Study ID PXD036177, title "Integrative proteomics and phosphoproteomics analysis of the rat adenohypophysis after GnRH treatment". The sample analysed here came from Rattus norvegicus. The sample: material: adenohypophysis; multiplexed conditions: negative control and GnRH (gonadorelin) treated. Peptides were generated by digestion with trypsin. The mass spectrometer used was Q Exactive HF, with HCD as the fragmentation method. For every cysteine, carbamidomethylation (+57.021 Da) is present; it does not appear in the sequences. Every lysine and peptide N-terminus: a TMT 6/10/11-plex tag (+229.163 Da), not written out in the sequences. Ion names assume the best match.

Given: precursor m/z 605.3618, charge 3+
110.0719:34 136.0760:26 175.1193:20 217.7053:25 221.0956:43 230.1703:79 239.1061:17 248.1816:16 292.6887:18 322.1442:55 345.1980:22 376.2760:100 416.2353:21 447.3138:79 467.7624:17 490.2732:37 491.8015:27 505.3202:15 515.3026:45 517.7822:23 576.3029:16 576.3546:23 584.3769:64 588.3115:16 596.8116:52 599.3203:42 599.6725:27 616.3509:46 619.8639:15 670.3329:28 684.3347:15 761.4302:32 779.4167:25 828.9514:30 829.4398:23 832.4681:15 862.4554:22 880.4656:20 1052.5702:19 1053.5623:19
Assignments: 376.2760 [y1 +K], 505.3202 [y2 +E], 576.3546 [y3 +A], 761.4302 [y5 +GQ], 832.4681 [y6 +A], 491.8015 [b6++], 619.8639 [b9++ +AGQ], 599.6725 [parent-NH3+++], 230.1703 [whole tag]
Best candidate: RLQQVQAGQAEK
Certainty: probable, 90%
Monoisotopic mass: 1813.0576 Da
Precursor mass error: +3.3 ppm
Matched intensity: 26%
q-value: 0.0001
Observed mass: 1813.064 Da